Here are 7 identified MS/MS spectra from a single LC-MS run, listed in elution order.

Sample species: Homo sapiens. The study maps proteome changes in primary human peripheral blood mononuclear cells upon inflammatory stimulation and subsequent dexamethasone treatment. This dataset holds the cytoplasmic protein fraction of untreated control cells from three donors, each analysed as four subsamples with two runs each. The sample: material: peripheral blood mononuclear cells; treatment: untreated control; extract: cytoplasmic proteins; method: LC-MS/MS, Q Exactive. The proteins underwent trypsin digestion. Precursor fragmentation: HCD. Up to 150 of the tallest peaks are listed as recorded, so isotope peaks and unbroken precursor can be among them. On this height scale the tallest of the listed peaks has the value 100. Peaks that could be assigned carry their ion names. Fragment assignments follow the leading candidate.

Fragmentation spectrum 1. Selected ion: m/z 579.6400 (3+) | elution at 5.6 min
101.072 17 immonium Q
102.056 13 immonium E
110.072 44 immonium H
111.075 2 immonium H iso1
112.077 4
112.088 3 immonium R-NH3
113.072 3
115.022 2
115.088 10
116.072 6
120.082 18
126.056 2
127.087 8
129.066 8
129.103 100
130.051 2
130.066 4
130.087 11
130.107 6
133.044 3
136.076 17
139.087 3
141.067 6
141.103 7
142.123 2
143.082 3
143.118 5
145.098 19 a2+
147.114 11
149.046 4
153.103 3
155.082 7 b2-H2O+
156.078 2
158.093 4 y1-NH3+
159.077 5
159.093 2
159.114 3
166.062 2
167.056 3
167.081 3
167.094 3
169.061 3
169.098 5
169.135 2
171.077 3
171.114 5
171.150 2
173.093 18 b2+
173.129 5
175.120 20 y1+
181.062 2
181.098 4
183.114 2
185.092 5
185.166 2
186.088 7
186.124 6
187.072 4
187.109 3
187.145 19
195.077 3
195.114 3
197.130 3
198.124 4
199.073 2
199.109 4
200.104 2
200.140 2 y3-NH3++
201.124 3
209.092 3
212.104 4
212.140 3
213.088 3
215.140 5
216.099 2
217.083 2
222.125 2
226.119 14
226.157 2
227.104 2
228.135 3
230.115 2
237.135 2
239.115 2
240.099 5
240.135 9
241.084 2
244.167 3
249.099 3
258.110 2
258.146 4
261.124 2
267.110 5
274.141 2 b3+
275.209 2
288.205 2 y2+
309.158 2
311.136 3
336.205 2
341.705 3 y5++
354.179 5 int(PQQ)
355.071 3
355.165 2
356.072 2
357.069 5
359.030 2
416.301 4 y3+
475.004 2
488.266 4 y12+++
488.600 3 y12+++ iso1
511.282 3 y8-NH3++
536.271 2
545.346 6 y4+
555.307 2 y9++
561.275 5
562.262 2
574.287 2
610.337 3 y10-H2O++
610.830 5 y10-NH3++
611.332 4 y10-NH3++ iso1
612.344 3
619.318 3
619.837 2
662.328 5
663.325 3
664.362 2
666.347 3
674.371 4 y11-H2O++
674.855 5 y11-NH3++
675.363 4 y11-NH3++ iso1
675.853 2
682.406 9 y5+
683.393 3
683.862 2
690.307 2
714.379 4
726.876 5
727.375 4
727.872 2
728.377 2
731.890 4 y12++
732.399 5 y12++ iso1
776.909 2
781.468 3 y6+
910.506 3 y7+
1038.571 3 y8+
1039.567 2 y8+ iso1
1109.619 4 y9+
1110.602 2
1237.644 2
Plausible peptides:
1) TATPQQAQEVHEKLR picked at isotope +1 (confidence 90%)
Modified residues: none | Matched intensity: 30% | Organism: Homo sapiens

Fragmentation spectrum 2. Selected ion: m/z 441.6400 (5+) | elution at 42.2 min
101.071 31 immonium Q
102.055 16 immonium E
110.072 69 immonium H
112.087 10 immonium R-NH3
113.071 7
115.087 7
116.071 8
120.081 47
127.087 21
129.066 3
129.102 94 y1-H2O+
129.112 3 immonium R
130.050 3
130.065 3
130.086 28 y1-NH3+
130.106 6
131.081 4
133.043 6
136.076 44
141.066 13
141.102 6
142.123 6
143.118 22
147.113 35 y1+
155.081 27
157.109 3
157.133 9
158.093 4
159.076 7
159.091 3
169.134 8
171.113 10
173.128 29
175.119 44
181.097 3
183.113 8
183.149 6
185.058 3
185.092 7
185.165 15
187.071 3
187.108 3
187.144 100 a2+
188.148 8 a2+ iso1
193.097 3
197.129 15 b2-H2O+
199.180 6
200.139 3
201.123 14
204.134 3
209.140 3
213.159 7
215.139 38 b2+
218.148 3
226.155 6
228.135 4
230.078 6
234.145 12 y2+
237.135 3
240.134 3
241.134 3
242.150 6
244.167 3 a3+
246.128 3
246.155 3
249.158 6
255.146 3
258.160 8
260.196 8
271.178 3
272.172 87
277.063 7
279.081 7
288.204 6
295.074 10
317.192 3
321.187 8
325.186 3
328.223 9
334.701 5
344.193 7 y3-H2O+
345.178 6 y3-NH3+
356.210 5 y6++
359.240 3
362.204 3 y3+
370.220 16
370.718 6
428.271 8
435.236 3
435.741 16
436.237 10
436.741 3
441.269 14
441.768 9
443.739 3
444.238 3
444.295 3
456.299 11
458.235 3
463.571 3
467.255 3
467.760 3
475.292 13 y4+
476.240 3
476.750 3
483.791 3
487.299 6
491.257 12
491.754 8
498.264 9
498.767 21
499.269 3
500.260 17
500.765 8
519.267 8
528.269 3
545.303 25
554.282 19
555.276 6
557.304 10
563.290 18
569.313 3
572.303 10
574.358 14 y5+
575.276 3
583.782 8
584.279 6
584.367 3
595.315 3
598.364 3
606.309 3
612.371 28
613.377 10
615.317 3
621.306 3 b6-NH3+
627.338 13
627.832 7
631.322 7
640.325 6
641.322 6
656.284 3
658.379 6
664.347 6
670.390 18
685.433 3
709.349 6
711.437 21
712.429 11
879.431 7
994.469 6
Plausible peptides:
1) TLGTQHRELESQLHVLQSK (confidence 90%)
Modified residues: none | Matched intensity: 31% | Organism: Homo sapiens

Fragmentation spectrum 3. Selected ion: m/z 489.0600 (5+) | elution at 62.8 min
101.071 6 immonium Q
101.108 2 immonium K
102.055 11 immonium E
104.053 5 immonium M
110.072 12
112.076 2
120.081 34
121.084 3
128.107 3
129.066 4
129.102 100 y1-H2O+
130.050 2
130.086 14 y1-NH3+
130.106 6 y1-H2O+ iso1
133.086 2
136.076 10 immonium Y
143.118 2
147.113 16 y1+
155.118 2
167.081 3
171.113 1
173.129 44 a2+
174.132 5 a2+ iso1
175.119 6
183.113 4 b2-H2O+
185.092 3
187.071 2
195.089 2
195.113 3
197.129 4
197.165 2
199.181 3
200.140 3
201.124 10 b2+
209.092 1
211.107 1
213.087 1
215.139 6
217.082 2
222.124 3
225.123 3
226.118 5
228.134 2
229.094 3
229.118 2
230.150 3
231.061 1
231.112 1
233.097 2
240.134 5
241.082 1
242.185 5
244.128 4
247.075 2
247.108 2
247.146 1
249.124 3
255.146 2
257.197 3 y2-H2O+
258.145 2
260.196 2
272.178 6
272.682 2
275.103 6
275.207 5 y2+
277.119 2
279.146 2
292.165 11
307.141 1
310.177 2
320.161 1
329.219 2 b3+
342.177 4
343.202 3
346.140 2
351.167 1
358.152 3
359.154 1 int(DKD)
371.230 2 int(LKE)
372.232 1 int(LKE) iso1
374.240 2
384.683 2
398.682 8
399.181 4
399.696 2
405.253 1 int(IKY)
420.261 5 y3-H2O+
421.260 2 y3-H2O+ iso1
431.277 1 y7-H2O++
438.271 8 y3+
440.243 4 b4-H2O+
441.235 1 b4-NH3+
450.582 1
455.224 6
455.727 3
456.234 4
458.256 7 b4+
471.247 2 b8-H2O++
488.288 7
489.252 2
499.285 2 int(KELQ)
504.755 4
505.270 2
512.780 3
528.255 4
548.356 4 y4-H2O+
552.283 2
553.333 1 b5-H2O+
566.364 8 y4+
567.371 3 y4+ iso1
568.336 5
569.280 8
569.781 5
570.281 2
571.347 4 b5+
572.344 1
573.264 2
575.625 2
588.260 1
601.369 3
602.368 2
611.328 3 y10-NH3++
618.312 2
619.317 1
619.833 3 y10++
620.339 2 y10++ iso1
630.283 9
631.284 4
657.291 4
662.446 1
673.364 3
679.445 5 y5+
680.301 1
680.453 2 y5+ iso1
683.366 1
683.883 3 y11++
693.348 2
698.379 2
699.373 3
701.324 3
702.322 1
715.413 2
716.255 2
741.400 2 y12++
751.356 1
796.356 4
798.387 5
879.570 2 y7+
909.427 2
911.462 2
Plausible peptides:
1) SLKELQEMDKDDESLIKYKK picked at isotope +1 (confidence 90%)
Modified residues: none | Matched intensity: 48% | Organism: Homo sapiens

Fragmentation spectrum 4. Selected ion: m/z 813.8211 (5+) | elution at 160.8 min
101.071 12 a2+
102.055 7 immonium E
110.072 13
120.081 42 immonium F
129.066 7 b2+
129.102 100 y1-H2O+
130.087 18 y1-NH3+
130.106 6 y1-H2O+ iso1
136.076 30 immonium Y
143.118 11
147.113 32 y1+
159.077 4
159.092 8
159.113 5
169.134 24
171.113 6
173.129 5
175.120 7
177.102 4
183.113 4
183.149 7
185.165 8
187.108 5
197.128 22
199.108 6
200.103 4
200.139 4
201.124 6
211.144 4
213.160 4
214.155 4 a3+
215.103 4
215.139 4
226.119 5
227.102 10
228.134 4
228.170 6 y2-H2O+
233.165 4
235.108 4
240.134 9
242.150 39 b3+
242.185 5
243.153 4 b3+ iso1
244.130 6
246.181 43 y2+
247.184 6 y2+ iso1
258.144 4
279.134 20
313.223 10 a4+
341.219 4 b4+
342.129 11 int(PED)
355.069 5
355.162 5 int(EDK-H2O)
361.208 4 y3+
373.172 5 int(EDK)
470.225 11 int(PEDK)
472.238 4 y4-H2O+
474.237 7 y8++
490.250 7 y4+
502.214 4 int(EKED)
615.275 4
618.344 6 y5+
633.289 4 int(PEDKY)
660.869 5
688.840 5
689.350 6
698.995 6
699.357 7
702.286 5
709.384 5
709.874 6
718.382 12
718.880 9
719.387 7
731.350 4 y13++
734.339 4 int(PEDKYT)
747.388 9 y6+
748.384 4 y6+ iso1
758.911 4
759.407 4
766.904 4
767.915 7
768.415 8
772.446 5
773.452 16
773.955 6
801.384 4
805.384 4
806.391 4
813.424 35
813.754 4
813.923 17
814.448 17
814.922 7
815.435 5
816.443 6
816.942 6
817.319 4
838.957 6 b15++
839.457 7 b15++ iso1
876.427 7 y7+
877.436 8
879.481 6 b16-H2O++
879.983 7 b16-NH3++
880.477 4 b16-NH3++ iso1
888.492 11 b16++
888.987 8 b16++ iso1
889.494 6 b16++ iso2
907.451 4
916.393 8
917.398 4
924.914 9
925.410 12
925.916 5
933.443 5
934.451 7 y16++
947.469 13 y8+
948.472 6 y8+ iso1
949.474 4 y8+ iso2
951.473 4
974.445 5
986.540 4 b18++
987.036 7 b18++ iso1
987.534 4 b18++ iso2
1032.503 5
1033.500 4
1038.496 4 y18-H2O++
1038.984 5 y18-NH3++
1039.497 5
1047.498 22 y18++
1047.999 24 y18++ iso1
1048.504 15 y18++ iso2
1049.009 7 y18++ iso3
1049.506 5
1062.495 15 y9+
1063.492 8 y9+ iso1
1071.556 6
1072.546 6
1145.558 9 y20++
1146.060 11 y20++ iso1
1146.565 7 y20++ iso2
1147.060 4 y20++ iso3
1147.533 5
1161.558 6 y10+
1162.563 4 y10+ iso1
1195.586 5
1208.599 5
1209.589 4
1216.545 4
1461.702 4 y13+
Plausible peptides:
1) AGLVDDFEKKFNALKVPVPEDKYTAQVDAEEKEDVK (confidence 99%)
Modified residues: none | Matched intensity: 54% | Organism: Homo sapiens

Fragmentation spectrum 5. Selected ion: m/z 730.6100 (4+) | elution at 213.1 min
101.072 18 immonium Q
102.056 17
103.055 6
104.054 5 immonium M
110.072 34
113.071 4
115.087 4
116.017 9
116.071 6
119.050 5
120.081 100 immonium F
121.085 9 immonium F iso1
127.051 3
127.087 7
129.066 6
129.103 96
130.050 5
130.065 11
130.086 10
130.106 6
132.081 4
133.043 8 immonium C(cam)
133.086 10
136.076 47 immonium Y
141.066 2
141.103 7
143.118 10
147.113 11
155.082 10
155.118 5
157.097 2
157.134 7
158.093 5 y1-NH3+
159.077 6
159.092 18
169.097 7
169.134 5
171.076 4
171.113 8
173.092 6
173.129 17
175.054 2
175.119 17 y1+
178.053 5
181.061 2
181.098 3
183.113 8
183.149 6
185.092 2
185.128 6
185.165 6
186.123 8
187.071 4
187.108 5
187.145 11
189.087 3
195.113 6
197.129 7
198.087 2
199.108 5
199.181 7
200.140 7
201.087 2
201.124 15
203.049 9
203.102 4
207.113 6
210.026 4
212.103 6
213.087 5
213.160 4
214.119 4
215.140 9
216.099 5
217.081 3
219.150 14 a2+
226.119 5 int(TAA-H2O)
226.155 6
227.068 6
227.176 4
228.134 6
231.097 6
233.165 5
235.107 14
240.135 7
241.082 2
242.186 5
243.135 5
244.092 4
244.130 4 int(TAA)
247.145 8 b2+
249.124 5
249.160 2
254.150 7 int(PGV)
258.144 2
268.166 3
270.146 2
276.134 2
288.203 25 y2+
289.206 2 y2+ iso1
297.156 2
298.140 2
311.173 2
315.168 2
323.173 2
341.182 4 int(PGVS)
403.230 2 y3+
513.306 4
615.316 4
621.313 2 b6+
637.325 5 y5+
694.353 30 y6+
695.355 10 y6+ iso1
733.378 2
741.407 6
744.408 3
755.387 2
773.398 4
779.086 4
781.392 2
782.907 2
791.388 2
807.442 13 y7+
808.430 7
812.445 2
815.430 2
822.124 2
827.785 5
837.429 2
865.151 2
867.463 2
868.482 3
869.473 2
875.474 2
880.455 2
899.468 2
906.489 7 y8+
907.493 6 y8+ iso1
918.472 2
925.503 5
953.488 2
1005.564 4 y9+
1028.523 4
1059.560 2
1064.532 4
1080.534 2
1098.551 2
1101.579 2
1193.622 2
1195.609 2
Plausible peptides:
1) FVMTAASC[Carbamidomethyl]FQSQNPGVSTVVLGAYDLR picked at isotope +1 (confidence 85%)
Modified residues: carbamidomethylation on C8 | Matched intensity: 32% | Organism: Homo sapiens

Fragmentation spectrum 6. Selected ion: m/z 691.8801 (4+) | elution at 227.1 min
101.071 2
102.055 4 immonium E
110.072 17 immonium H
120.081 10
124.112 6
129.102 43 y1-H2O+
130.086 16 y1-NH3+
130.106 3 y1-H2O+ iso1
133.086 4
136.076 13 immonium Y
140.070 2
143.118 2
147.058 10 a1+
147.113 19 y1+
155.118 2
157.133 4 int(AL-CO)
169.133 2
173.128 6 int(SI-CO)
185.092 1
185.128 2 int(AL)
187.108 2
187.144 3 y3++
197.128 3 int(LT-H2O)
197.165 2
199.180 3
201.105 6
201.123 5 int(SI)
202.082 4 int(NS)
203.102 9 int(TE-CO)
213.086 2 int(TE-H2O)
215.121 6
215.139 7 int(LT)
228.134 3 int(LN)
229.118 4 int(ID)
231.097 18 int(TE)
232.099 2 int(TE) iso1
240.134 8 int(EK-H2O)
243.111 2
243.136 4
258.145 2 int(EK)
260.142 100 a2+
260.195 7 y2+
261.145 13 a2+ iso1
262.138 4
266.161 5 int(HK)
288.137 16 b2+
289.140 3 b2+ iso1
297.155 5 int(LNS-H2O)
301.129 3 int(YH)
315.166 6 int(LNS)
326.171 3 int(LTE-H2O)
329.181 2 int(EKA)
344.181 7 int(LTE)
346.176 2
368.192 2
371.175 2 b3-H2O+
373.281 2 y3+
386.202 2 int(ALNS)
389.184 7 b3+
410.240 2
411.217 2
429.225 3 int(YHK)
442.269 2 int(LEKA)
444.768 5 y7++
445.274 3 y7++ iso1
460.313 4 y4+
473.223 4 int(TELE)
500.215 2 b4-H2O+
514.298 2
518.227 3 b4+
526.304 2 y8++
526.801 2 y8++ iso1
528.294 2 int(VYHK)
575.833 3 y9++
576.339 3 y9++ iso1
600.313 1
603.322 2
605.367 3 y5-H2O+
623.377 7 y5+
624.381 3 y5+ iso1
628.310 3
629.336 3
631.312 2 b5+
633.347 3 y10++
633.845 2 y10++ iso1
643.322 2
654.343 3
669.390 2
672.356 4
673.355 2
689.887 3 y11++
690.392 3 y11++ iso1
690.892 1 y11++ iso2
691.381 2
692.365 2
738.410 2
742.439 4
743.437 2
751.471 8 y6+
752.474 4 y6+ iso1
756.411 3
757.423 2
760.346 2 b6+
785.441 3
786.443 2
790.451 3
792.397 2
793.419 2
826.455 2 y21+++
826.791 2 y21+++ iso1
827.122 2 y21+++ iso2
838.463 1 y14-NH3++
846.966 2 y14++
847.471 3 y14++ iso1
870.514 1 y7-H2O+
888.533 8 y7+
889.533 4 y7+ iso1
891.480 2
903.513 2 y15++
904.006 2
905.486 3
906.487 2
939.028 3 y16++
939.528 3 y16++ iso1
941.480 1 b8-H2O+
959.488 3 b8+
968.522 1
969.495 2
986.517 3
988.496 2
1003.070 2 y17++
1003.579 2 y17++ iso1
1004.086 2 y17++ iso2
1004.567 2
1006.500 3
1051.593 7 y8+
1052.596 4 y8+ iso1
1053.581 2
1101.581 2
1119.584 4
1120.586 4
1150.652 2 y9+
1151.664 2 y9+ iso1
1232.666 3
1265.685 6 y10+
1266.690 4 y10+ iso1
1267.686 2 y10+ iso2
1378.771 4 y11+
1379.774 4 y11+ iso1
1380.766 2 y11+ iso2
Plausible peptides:
1) [Carbamyl]-MLTELEKALNSIIDVYHKYSLIK (confidence 99%)
Modified residues: carbamylation on the N-terminus | Matched intensity: 78% | Organism: Homo sapiens

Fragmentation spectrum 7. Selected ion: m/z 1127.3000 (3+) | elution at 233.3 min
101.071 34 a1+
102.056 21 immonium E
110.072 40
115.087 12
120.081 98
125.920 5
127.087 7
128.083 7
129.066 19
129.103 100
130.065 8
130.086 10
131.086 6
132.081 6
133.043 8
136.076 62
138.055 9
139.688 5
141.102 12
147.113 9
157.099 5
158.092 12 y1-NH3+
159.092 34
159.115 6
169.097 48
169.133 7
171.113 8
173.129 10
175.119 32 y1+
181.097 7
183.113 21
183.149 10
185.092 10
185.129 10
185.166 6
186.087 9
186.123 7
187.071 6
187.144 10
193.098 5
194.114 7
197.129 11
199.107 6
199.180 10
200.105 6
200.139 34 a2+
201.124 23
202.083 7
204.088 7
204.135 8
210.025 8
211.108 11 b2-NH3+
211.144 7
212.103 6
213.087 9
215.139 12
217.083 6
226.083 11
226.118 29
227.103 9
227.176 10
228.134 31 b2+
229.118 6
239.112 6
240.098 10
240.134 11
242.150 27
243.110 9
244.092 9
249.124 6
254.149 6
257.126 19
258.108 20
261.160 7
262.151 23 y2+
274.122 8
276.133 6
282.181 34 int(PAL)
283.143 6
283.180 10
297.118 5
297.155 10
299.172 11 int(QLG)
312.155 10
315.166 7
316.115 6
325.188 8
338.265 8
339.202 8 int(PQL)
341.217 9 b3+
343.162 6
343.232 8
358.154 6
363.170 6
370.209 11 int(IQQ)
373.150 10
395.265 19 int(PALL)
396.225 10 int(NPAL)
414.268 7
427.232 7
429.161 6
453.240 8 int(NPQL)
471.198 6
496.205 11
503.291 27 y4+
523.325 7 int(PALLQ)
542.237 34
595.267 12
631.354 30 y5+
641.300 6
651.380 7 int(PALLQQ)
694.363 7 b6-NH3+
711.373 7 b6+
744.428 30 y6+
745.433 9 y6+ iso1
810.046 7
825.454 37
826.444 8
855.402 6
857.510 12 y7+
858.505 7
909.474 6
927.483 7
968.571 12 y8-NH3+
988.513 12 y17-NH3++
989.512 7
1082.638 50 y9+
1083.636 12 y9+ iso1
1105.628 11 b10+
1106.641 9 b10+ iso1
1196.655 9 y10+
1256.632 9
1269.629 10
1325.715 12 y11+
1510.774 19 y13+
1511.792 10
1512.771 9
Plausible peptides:
1) QVIQQNPALLPALLQQLGQENPQLLQQISR picked at isotope +1 (confidence 85%)
Modified residues: none | Matched intensity: 31% | Organism: Homo sapiens